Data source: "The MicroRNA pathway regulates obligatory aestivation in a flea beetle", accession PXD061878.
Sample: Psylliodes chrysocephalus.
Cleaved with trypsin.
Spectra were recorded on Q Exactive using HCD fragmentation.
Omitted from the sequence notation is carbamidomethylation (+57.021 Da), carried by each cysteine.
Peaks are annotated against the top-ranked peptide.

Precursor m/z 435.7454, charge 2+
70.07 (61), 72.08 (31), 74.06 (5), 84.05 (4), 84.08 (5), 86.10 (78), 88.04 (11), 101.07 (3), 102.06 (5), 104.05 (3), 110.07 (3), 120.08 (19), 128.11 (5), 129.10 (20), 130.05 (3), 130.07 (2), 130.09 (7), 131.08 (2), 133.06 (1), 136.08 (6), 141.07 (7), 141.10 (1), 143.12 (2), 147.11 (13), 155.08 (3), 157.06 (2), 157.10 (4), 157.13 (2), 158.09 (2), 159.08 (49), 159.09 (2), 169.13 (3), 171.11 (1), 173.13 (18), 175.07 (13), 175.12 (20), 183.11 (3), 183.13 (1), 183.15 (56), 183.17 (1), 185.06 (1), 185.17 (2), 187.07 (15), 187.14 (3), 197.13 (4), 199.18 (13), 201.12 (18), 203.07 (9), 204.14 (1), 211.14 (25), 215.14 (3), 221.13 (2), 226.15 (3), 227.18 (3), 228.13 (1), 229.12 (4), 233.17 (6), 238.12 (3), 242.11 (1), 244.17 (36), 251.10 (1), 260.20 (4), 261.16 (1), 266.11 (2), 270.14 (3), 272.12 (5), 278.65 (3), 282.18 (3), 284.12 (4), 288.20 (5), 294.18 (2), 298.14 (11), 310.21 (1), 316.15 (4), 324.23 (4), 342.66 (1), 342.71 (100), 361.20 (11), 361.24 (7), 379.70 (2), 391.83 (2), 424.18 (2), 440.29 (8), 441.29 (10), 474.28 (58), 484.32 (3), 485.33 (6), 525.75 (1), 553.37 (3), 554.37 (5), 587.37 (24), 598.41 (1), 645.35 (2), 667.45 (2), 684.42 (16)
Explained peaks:
- y5++, 342.71
- imm. L/I, 86.10
- imm. P, 70.07
- y3, 474.28
- int PI-CO, 183.15
- a2, 159.08
- int PI, 211.14
- y4, 587.37
- y1, 175.12
- y5, 684.42
- b2, 187.07
- int II-CO, 199.18
- y2, 361.20
- a1, 88.04
- b3, 284.12
- int PII, 324.23
- int API, 282.18
- int II, 227.18
- imm. W, 159.09
- b3-H2O, 266.11
- y1-NH3, 158.09
Sequence: DAPIIWR (95%)
Modifications: none; Calculated mass: 869.4759 Da; Share of listed intensity explained: 59%; Bond coverage: 5 of 6; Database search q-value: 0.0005; Protein match: Iron-sulfur protein NUBPL (PSYICH_LOCUS1525, A0A9P0CC58); Location: 141-147; Protein's organism: Psylliodes chrysocephalus; Order not fixed by the main ion series: D1-A2